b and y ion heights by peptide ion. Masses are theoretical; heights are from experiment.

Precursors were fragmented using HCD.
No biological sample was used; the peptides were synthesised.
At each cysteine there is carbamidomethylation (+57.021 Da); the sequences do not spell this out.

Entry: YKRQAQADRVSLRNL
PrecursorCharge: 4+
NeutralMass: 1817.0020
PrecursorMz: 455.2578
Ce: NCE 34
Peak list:
	552.320 -> I=100 y14^3+
	509.622 -> I=58 y13^3+
	522.301 -> I=43 y9^2+
	586.331 -> I=20 y10^2+
	429.269 -> I=19 y7^2+
	602.362 -> I=11 y5
	621.849 -> I=9 y11^2+
	486.783 -> I=8 y8^2+
	701.430 -> I=5 y6
	132.102 -> I=5 y1
	685.879 -> I=5 y12^2+
	559.297 -> I=4 b9^2+
	402.246 -> I=4 y3
	324.185 -> I=3 b5^2+
	576.325 -> I=3 b4
	435.234 -> I=2 b11^3+
	481.246 -> I=2 b8^2+
	288.666 -> I=2 b4^2+
	406.223 -> I=2 b10^3+
	448.267 -> I=2 b3
	652.347 -> I=2 b11^2+
	423.733 -> I=2 b7^2+
	246.145 -> I=2 y2

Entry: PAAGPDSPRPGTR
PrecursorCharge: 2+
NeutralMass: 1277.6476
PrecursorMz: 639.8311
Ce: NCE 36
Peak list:
	385.717 -> I=100 y7^2+
	169.097 -> I=40 b2
	430.241 -> I=38 y4
	770.427 -> I=34 y7
	240.134 -> I=28 b3
	555.786 -> I=27 y11^2+
	175.119 -> I=27 y1
	509.235 -> I=25 b6
	591.305 -> I=22 y12^2+
	849.421 -> I=17 b9
	297.156 -> I=16 b4
	520.268 -> I=13 y10^2+
	491.757 -> I=8 y9^2+
	1039.528 -> I=7 y10
	1110.565 -> I=6 y11
	683.395 -> I=4 y6
	342.201 -> I=3 y6^2+
	1104.543 -> I=3 b12
	982.506 -> I=3 y9

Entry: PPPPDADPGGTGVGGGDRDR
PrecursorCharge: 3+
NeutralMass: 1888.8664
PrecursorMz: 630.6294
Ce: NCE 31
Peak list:
	600.789 -> I=100 y13^2+
	848.388 -> I=37 y18^2+
	799.861 -> I=23 y17^2+
	690.309 -> I=13 b7
	195.113 -> I=11 b2
	175.119 -> I=9 y1
	693.821 -> I=8 y15^2+
	800.871 -> I=8 b18^2+
	223.627 -> I=7 y3^2+
	751.335 -> I=6 y16^2+
	896.914 -> I=5 y19^2+
	1200.572 -> I=5 y13
	504.245 -> I=3 b5
	658.303 -> I=2 y14^2+
	858.385 -> I=2 b19^2+
	446.247 -> I=2 y3
	732.338 -> I=1 y7
	444.718 -> I=1 y9^2+
	1059.474 -> I=1 b12
	366.673 -> I=1 y7^2+
	495.242 -> I=1 y10^2+
	290.146 -> I=1 y2
	552.263 -> I=1 y12^2+
	1444.634 -> I=1 b17
	309.651 -> I=1 y5^2+
	901.405 -> I=1 b10
	416.207 -> I=1 y8^2+
	523.752 -> I=1 y11^2+

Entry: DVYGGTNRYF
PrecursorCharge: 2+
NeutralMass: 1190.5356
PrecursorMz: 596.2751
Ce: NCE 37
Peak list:
	814.384 -> I=100 y7
	977.448 -> I=46 y8
	757.363 -> I=30 y6
	215.103 -> I=16 b2
	166.086 -> I=13 y1
	700.341 -> I=8 y5
	599.294 -> I=8 y4
	485.251 -> I=3 y3
	329.150 -> I=3 y2
	863.401 -> I=2 b8
	435.187 -> I=1 b4
	378.166 -> I=1 b3

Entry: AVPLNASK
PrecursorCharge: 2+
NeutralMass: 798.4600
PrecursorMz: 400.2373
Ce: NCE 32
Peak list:
	315.184 -> I=100 y6^2+
	629.362 -> I=73 y6
	419.225 -> I=51 y4
	532.309 -> I=51 y5
	171.113 -> I=23 b2
	234.145 -> I=15 y2
	305.182 -> I=12 y3
	147.113 -> I=9 y1

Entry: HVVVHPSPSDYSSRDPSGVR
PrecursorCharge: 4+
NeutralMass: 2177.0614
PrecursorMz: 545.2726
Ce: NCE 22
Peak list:
	536.253 -> I=100 y15^3+
	711.834 -> I=64 y13^2+
	378.711 -> I=31 b7^2+
	572.330 -> I=24 b5
	562.278 -> I=23 y10^2+
	528.267 -> I=17 b10^2+
	647.985 -> I=13 y18^3+
	803.876 -> I=13 y15^2+
	555.266 -> I=10 b15^3+
	515.294 -> I=10 y5
	286.669 -> I=9 b5^2+
	474.892 -> I=9 y13^3+
	681.008 -> I=8 y19^3+
	755.350 -> I=7 y14^2+
	237.135 -> I=5 b2
	435.271 -> I=3 b4

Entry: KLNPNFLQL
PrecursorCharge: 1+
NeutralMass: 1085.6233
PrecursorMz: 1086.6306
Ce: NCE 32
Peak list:
	955.536 -> I=100 b8
	731.409 -> I=65 y6
	827.477 -> I=63 b7
	714.393 -> I=36 b6
	356.229 -> I=20 b3
	567.325 -> I=18 b5
	260.160 -> I=11 y2

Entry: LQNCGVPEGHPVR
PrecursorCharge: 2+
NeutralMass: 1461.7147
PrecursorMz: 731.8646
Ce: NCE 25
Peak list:
	791.416 -> I=100 y7
	611.293 -> I=26 y11^2+
	1221.579 -> I=23 y11
	672.313 -> I=22 b6
	371.240 -> I=18 y3
	242.150 -> I=17 b2
	947.506 -> I=13 y9
	1107.536 -> I=11 y10
	356.193 -> I=11 b3
	1092.489 -> I=10 b10
	175.119 -> I=8 y1
	675.323 -> I=6 y12^2+
	1288.610 -> I=5 b12
	565.320 -> I=5 y5
	516.224 -> I=5 b4
	508.299 -> I=4 y4

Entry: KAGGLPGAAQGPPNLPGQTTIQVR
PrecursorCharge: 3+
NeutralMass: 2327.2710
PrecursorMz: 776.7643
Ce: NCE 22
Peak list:
	665.367 -> I=100 b15^2+
	999.558 -> I=85 y9
	500.283 -> I=68 y9^2+
	710.899 -> I=28 y13^2+
	427.266 -> I=25 b5
	608.825 -> I=21 b14^2+
	908.495 -> I=18 b11
	1329.727 -> I=17 b15
	739.410 -> I=16 y14^2+
	851.473 -> I=14 b10
	951.513 -> I=13 y19^2+
	556.825 -> I=9 y10^2+
	717.425 -> I=7 y6
	652.378 -> I=7 b8
	902.505 -> I=7 y8
	503.277 -> I=6 b12^2+
	454.751 -> I=6 b11^2+
	1323.738 -> I=6 y12
	402.246 -> I=6 y3
	723.415 -> I=5 b9
	616.378 -> I=5 y5
	1216.643 -> I=4 b14
	803.439 -> I=4 y15^2+
	175.119 -> I=4 y1
	806.434 -> I=3 b18^2+
	713.894 -> I=3 b16^2+
	1112.642 -> I=3 y10
	838.958 -> I=3 y16^2+
	515.330 -> I=3 y4
	274.187 -> I=2 y2
	845.484 -> I=2 y7
	742.404 -> I=2 b17^2+
	856.958 -> I=2 b19^2+
	551.804 -> I=2 b13^2+
	524.319 -> I=2 b6
	1226.685 -> I=1 y11
	423.246 -> I=1 y7^2+
	1420.791 -> I=1 y13
	1028.053 -> I=1 b22^2+
	964.023 -> I=1 b21^2+
	662.373 -> I=1 y12^2+
	1077.587 -> I=1 b23^2+
	314.182 -> I=1 b4
	902.987 -> I=1 y18^2+
	1477.812 -> I=1 y14
	426.240 -> I=1 b10^2+
	200.139 -> I=1 b2